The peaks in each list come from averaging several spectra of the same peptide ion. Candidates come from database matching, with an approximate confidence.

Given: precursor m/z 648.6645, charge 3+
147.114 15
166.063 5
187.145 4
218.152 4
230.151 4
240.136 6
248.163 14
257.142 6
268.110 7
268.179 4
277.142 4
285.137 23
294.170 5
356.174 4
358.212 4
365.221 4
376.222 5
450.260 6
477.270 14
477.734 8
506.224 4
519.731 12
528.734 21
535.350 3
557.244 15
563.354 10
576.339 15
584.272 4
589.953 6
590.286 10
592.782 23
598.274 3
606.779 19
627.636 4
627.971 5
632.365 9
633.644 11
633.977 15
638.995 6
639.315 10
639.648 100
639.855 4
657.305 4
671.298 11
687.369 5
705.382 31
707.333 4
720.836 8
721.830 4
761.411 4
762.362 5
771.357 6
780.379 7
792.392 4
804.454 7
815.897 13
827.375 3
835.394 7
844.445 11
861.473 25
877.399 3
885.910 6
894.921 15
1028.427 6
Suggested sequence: HRGVICEKC(cam)GVEVTQTK, 0.99
Chemical formula: C80H138N26O26S2 | Calculated monoisotopic mass: 1942.9717 Da | Protein match: DNA-directed RNA polymerase subunit beta' (rpoC, P0A8T7) | Protein's organism: Escherichia coli
Matched peaks:
147.114 15 y1
166.063 5 unknown
187.145 4 unknown
218.152 4 unknown
230.151 4 y2-H2O
240.136 6 unknown
248.163 14 y2
257.142 6 unknown
268.110 7 unknown
268.179 4 unknown
277.142 4 b2-NH3
285.137 23 unknown
294.170 5 b2
356.174 4 unknown
358.212 4 y3-H2O
365.221 4 unknown
376.222 5 y3
450.260 6 b4
477.270 14 y4
477.734 8 unknown
506.224 4 unknown
519.731 12 unknown
528.734 21 unknown
535.350 3 unknown
557.244 15 unknown
563.354 10 unknown
576.339 15 y5
584.272 4 unknown
589.953 6 unknown
590.286 10 unknown
592.782 23 unknown
598.274 3 unknown
606.779 19 unknown
627.636 4 unknown
627.971 5 unknown
632.365 9 unknown
633.644 11 unknown
633.977 15 unknown
638.995 6 unknown
639.315 10 unknown
639.648 100 unknown
639.855 4 unknown
657.305 4 unknown
671.298 11 unknown
687.369 5 y6-H2O
705.382 31 y6
707.333 4 unknown
720.836 8 unknown
721.830 4 unknown
761.411 4 unknown
762.362 5 unknown
771.357 6 unknown
780.379 7 unknown
792.392 4 unknown
804.454 7 y7
815.897 13 unknown
827.375 3 unknown
835.394 7 unknown
844.445 11 y8-NH3
861.473 25 y8
877.399 3 unknown
885.910 6 unknown
894.921 15 unknown
1028.427 6 unknown

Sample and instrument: Taxonomy: Escherichia coli. For these spectra the fragmentation method was HCD.